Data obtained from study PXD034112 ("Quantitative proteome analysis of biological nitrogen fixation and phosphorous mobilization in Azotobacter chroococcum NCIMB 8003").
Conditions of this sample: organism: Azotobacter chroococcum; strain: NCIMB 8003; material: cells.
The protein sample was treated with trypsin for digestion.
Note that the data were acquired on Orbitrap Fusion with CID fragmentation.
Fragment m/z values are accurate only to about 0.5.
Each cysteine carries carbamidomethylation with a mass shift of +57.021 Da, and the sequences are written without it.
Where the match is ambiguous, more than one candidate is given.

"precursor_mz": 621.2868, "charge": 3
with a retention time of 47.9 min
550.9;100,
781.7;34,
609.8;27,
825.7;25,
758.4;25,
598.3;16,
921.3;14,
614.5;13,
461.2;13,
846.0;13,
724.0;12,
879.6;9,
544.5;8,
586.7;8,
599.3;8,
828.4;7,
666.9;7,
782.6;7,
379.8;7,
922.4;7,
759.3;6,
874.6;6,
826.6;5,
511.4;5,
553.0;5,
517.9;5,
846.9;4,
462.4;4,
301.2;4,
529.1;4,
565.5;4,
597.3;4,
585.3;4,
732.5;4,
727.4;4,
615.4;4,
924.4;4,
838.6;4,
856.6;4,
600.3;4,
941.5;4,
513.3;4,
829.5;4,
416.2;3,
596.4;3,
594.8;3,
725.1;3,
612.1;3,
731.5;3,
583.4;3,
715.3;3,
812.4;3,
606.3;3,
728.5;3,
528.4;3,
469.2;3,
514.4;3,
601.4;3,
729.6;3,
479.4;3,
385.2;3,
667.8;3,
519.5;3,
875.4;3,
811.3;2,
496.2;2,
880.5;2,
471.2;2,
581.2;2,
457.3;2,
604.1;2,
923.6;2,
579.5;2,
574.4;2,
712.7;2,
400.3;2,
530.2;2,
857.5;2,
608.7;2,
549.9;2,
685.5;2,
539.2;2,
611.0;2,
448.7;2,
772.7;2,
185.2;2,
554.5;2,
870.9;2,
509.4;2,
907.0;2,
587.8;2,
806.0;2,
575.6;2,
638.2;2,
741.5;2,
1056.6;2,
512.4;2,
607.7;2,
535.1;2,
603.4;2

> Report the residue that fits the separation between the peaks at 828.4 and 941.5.
The gap equals 113.1 and corresponds to leucine or isoleucine (L/I), which has a residue mass of 113.1.

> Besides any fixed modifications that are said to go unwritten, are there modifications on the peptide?
No, none to report.

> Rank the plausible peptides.
NGEDNGKLLYCSFCGK
Probability: 99%

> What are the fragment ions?
b3 301.2 | b4 416.2 | y7++ 461.2 | y4 511.4 | y4 iso1 512.4 | y9++ 574.4 | y5 598.3 | y5 iso1 599.3 | y11++ 666.9 | b7 715.3 | y12++ 724.0 | y6 758.4 | y6 iso1 759.3 | y13++ 781.7 | b8 828.4 | b8 iso1 829.5 | y14++ 846.0 | y7 921.3 | y7 iso1 922.4 | b9 941.5